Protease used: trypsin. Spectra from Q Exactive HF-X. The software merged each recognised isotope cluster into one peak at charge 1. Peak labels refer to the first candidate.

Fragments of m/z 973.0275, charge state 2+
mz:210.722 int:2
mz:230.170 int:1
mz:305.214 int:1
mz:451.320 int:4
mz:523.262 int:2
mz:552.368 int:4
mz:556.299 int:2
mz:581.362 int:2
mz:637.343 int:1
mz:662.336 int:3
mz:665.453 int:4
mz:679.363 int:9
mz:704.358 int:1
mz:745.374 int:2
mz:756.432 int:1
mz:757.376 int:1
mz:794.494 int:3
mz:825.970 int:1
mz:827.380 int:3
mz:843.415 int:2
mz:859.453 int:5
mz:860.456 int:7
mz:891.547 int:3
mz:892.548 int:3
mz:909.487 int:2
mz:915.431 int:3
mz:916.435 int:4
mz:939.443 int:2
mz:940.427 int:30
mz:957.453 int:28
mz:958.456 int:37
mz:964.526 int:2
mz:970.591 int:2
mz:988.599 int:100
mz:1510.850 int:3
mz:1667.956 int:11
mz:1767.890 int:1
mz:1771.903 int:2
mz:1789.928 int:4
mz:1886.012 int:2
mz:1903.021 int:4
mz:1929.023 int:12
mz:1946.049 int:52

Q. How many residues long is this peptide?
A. It has 14 residues.

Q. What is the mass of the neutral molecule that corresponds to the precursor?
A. Applying (m/z − 1.00728) × 2 yields 1944.040 Da.

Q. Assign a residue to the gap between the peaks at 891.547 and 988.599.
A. The gap amounts to 97.052; the matching residue is proline (P) at residue mass 97.053.

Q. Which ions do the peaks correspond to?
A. 451.320 = y1; 552.368 = y2; 665.453 = y3; 794.494 = y4; 891.547 = y5; 988.599 = y6; 1510.850 = y11; 745.374 = b6; 957.453 = b8; 970.591 = y6-H2O; 939.443 = b8-H2O; 940.427 = b8-NH3; 523.262 = int. PGRPD; 305.214 = intact tag; 892.548 = y5 isotope

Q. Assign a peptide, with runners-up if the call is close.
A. YDRPGRPDPPEITK(+304.21)
Est. probability: 0.99

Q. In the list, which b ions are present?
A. b6 and b8.

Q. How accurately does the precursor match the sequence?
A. With a calculated m/z of 973.0268, the error comes to +0.8 ppm.